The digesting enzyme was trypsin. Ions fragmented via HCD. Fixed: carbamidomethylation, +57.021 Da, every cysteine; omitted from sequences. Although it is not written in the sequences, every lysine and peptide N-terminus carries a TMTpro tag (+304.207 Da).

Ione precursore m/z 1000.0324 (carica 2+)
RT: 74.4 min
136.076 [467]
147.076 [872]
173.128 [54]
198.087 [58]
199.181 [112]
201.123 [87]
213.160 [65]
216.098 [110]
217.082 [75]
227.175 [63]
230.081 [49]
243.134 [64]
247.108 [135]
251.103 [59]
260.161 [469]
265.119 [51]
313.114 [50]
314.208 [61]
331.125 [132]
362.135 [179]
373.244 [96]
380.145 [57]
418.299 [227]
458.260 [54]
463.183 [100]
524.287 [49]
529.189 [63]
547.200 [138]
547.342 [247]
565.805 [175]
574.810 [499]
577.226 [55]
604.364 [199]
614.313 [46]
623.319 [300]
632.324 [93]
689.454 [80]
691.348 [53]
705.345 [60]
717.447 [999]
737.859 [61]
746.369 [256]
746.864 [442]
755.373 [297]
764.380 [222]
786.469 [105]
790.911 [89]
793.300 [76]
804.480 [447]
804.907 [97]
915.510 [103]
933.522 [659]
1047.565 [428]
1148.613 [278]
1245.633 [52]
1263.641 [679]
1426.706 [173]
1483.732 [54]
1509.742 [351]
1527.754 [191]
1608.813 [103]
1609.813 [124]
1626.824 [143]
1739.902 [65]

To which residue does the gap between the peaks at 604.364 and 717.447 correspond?
Subtraction gives 113.083, which matches the residue mass of leucine or isoleucine (L/I) (113.084).

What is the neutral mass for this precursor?
1998.050 Da, obtained as 2 × (m/z − 1.00728).

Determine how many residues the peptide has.
15 residues long.

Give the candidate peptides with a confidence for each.
1. LEGLSENTDYTVLLQ - secure

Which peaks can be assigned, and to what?
147.08: y1 +Q, 260.16: y2 +L, 373.24: y3 +L, 418.30: b1 +L, 547.34: b2 +E, 604.36: b3 +G, 717.45: b4 +L, 804.48: b5 +S, 933.52: b6 +E, 1047.57: b7 +N, 1148.61: b8 +T, 1263.64: b9 +D, 1426.71: b10 +Y, 1527.75: b11 +T, 1626.82: b12 +V, 1739.90: b13 +L, 243.13: y2-NH3, 786.47: b5-H2O, 915.51: b6-H2O, 1245.63: b9-H2O, 1509.74: b11-H2O, 1608.81: b12-H2O, 689.45: a4, 173.13: internal LS-CO, 198.09: internal NT-H2O, 199.18: internal LL-CO, 201.12: internal LS, 213.16: internal VL, 216.10: internal NT, 217.08: internal SE, 227.18: internal LL, 247.11: internal YT-H2O, 265.12: internal YT, 313.11: internal SEN-H2O, 314.21: internal TVL, 331.13: internal SEN, 362.14: internal TDY-H2O, 380.15: internal TDY, 136.08: imm Y, 1609.81: b12-H2O isotope

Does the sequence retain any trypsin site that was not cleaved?
The peptide contains none.

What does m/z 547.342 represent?
m/z 547.342, ion b2, the first 2 residues (LE), charge 1+.

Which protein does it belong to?
Tenascin-R (Tnr, Q8BYI9), residues 1096 to 1110.